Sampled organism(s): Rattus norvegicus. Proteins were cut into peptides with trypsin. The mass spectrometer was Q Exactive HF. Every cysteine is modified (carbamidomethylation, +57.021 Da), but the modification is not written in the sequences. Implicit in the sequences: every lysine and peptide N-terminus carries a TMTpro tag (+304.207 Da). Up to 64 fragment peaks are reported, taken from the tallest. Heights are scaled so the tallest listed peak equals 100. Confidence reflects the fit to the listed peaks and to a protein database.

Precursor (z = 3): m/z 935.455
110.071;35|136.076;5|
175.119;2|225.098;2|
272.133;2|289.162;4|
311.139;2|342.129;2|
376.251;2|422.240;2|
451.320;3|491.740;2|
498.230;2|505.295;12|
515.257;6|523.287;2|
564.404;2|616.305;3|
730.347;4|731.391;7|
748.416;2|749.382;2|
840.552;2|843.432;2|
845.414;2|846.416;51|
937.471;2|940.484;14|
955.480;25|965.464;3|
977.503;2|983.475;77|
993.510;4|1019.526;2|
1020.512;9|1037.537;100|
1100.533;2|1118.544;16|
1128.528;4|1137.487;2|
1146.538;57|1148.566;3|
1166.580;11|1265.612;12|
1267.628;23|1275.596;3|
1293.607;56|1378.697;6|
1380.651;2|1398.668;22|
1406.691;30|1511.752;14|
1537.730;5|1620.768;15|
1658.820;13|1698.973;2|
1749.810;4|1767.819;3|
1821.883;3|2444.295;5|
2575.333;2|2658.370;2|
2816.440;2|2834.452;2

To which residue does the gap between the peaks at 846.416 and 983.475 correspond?
The gap equals 137.059 and corresponds to histidine (H), which has a residue mass of 137.059.

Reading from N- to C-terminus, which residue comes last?
Arginine, i.e. R.

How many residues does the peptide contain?
21 residues.

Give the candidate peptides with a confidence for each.
#1 AEPEDHYFLMTEPPLNTPENR (near certain, 99%)

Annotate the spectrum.
1037.537: y9; 983.475: b6; 1146.538: b7; 1293.607: b8; 846.416: b5; 110.071: immonium H; 1406.691: b9; 955.480: a6; 1267.628: y11; 1398.668: y12; 1118.544: a7; 1620.768: b11-H2O; 940.484: y8; 1511.752: y13; 1658.820: y14; 1265.612: a8; 505.295: b2; 1166.580: y10; 1020.512: y9-NH3; 731.391: b4; 515.257: y4; 1378.697: a9; 1537.730: b10; 136.076: immonium Y; 289.162: y2; 1749.810: b12-H2O; 1128.528: b7-H2O; 730.347: y6; 1767.819: b12; 965.464: b6-H2O; 616.305: y5; 1275.596: b8-H2O; 1821.883: y15; 1148.566: y10-H2O; 1380.651: y12-H2O; 376.251: b1; 843.432: y7; 523.287: internal-PPLNT; 498.230: y4-NH3; 342.129: internal-PED; 175.119: y1; 272.133: y2-NH3; 422.240: internal-PPLN; 1019.526: y9-H2O; 311.139: internal-YF

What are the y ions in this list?
y1, y2, y4, y5, y6, y7, y8, y9, y10, y11, y12, y13, y14 and y15.

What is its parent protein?
Actin related protein 3B (Actr3b, A0ABK0LJX9), residues 147 to 167.

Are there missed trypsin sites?
None.